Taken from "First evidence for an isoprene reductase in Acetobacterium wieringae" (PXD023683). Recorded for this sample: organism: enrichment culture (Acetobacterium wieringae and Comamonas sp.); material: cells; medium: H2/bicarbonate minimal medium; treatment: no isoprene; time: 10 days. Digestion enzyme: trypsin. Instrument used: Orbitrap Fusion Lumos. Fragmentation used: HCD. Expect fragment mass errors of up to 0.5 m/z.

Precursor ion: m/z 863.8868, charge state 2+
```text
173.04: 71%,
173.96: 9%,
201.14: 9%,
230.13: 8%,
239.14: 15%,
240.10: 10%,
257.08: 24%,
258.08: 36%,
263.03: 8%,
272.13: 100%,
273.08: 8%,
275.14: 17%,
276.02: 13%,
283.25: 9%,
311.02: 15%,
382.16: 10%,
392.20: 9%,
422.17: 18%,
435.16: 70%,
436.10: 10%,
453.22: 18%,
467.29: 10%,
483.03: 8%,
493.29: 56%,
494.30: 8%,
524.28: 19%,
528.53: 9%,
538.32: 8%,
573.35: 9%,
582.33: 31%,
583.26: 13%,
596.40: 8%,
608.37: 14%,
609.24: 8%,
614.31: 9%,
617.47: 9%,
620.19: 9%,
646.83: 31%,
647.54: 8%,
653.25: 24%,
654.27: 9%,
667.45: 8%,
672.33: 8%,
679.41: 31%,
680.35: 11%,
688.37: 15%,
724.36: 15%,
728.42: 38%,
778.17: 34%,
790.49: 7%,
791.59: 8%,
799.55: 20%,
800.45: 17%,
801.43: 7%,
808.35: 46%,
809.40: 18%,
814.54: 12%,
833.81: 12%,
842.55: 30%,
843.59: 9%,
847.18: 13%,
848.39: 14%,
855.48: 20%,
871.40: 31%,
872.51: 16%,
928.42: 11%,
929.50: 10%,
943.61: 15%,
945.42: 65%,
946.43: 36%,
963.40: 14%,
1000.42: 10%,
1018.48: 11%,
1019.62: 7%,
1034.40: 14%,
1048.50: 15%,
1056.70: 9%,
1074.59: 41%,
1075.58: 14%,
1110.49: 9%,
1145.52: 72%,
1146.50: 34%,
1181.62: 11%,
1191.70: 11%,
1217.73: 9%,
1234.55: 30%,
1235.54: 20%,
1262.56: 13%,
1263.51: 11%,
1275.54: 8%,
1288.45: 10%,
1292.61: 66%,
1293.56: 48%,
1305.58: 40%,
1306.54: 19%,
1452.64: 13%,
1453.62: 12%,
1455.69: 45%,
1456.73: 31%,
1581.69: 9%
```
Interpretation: [+43.0058]-EVYFAEHEADAFQK (prob. 90%)
Modifications: carbamylation on the N-terminus | Error: -2.6 ppm | Measured neutral mass: 1725.759 Da
Explained peaks: {"b2": 272.13, "y10": 1145.52, "b1": 173.04, "b3": 435.16, "y11": 1292.61, "y8": 945.42, "y4": 493.29, "y11 isotope": 1293.56, "y7": 808.35, "y12": 1455.69, "y9": 1074.59, "b11": 1305.58, "y12^2+": 728.42, "y8 isotope": 946.43, "y10 isotope": 1146.50, "y13^2+": 778.17, "y12 isotope": 1456.73, "b4": 582.33, "y6": 679.41, "y11^2+": 646.83, "b10": 1234.55, "b5": 653.25, "y2-H2O": 257.08, "b10 isotope": 1235.54, "b11 isotope": 1306.54, "y3": 422.17, "y7 isotope": 809.40, "y2": 275.14, "b8": 1048.50, "y5": 608.37, "y9 isotope": 1075.58, "b4 isotope": 583.26, "b12": 1452.64, "b12 isotope": 1453.62, "y8-NH3": 928.42, "y6 isotope": 680.35, "b3 isotope": 436.10, "y10^2+": 573.35, "b5 isotope": 654.27, "y11-NH3": 1275.54, "y4 isotope": 494.30, "y7-H2O": 790.49}